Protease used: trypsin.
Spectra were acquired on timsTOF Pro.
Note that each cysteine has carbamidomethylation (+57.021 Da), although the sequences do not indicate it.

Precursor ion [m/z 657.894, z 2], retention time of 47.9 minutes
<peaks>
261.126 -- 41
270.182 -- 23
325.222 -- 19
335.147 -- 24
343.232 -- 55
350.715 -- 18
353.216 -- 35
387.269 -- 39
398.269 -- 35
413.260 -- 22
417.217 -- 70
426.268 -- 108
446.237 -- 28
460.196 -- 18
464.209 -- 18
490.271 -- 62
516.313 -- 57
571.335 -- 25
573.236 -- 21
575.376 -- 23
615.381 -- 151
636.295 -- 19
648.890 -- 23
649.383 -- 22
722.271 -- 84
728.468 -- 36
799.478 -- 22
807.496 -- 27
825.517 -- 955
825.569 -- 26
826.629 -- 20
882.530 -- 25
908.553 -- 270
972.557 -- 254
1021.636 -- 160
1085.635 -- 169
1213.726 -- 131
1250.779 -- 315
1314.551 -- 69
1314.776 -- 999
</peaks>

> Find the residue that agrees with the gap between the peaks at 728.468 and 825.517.
The separation is 97.049, consistent with proline (P) at residue mass 97.053.

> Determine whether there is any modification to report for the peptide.
Yes. Modification list: oxidation on M4.

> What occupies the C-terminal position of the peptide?
Arginine (R).

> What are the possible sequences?
* TKLM(ox)PIVEIVR | confident

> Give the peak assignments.
y3 = 387.269, y4 = 516.313, y5 = 615.381, y6 = 728.468, y7 = 825.517, y7²⁺ = 413.260, y8 = 972.557, y9 = 1085.635, y10 = 1213.726, b3 = 343.232, b4 = 490.271, b7 = 799.478, y7-H2O = 807.496, y8-CH4SO = 908.553, y9-CH4SO = 1021.636, b3-H2O = 325.222, b4-CH4SO = 426.268, precursor-H2O²⁺ = 648.890, precursor-NH3²⁺ = 649.383, precursor = 1314.776, internal-LM(ox) = 261.126

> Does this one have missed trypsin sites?
The sequence shows 1: after K2.

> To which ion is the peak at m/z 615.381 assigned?
The signal at m/z 615.381 corresponds to y5, namely the last 5 residues (VEIVR), charge 1+.

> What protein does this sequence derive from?
Apolipoprotein A-I-1 (O57523, Oncorhynchus mykiss), residues 181 to 191 (not unique: other genes encoding it, 5).